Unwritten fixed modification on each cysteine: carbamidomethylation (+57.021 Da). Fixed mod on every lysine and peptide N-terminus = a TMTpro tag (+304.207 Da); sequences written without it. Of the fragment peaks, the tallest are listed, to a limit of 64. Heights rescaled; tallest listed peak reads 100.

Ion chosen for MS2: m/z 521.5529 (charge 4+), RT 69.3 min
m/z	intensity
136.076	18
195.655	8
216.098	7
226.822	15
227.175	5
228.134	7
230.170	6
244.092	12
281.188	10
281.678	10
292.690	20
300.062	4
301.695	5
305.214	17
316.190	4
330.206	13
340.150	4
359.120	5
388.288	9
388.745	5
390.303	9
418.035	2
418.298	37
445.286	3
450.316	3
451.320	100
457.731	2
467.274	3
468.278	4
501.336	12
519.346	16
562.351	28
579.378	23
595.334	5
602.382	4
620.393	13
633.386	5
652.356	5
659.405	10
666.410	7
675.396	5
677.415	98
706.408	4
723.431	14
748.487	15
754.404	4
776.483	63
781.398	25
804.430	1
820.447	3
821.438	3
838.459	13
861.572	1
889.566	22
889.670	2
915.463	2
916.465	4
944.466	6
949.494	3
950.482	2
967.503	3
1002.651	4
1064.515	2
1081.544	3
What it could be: {"ITTGVLLNEDGSQK": "99%"}
PTMs: only the fixed ones
Formula: C78[13C]14H157N19[15N]4O30
Theoretical neutral mass: 2082.1818 Da
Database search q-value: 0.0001
Protein: DNA-directed RNA polymerase subunit beta (rpoB, Q6MJ09)
Position in protein: 1005-1018
Taxon: Bdellovibrio bacteriovorus
Annotated peaks: 451.320 is y(1), 677.415 is b(4), 776.483 is b(5), 418.298 is b(1), 562.351 is y(2)-NH3, 579.378 is y(2), 889.566 is b(6), 305.214 is tag ion, 519.346 is b(2), 748.487 is a(5), 723.431 is y(4), 620.393 is b(3), 838.459 is y(5), 501.336 is b(2)-H2O, 244.092 is internal NE, 281.678 is y(2)-NH3 2+, 659.405 is b(4)-H2O, 390.303 is a(1), 228.134 is internal LN, 216.098 is internal SQ, 666.410 is y(3), 359.120 is internal NED, 227.175 is internal LL, 706.408 is y(4)-NH3, 602.382 is b(3)-H2O, 1002.651 is b(7), 820.447 is y(5)-H2O, 821.438 is y(5)-NH3, 967.503 is y(6), 949.494 is y(6)-H2O, 1081.544 is y(7), 950.482 is y(6)-NH3, 1064.515 is y(7)-NH3, 861.572 is a(6)

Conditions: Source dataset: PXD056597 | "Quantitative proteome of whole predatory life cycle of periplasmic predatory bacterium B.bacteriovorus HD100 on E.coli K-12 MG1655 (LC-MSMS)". Source species: Bdellovibrio bacteriovorus HD100. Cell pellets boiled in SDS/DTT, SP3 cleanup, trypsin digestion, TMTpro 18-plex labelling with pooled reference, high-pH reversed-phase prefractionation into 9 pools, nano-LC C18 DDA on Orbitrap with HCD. The sample: strain: HD100 and K-12 MG1655; material: cell pellet; genotype: wild type; medium: Ca/HEPES buffer. Protease for the digest: trypsin. Measured on Orbitrap Fusion Lumos.